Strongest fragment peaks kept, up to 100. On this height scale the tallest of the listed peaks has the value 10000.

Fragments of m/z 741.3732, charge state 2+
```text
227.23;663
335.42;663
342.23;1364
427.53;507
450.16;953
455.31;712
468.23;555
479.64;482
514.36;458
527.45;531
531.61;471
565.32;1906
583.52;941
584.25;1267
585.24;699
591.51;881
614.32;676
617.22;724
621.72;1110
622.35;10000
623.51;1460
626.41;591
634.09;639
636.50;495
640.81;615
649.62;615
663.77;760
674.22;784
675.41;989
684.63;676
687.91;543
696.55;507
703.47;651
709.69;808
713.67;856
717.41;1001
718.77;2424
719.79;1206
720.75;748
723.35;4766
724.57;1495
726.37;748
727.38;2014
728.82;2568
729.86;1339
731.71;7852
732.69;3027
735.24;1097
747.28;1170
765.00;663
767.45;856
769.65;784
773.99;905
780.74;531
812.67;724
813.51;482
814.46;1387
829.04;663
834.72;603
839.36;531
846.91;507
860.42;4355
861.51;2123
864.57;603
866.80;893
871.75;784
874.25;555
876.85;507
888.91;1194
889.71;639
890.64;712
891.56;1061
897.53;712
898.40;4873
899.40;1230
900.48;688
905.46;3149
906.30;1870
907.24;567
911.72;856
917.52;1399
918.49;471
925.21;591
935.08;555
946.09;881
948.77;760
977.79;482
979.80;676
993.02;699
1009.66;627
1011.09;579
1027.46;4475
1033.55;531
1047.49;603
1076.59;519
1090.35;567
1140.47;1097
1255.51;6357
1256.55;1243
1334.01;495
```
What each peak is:
mz,ion
450.16,y4
565.32,y5 +D
622.35,y6 +G
735.24,y7 +L
898.40,y8 +Y
1027.46,y9 +E
1140.47,y10 +I
1255.51,y11 +D
227.23,b2 +LI
342.23,b3 +D
455.31,b4 +I
584.25,b5 +E
747.28,b6 +Y
860.42,b7 +L
917.52,b8 +G
717.41,y7-H2O
623.51,y6 isotope
861.51,b7 isotope
918.49,b8 isotope
1256.55,y11 isotope
Best candidate: LIDIEYLGDDSTK 99%
Mods: none | Bonds covered: 8 of 12 | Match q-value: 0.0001 | Measured neutral mass: 1480.732 Da | Residues whose order the peaks leave open: D10-K13

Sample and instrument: Species in the dataset: Bathymodiolus thermophilus and Bathymodiolus azoricus. The sample: material: gill tissue. The digestion used trypsin. Fragment masses are of low resolution, good to about 0.5 m/z.